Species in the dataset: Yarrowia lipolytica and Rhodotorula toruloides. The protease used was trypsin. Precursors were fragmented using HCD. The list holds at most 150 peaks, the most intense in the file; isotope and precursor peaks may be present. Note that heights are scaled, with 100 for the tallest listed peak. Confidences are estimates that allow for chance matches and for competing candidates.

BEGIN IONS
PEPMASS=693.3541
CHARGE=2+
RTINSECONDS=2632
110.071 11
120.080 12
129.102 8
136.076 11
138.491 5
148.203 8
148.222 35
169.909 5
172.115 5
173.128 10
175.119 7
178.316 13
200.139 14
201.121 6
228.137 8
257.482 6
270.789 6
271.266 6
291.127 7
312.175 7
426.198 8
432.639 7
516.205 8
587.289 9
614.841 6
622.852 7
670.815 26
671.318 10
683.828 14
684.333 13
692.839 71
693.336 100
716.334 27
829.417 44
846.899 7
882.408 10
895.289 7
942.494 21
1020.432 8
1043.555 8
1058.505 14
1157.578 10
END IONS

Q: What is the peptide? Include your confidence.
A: LDNTLLENNPSR (99%)

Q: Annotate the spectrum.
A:
| m/z | ion |
|---|---|
| 829.42 | y7 |
| 716.33 | y6 |
| 942.49 | y8 |
| 1157.58 | y10 |
| 587.29 | y5 |
| 1043.56 | y9 |
| 426.20 | b4-H2O |
| 175.12 | y1 |
| 201.12 | a2 |

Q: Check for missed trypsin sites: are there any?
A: Zero missed sites.

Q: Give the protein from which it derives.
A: methionine--tRNA ligase (FGENESH: predicted gene_3.344, A0A0K3CBL9, Rhodotorula toruloides), residues 521 to 532 (shared; other genes: 3).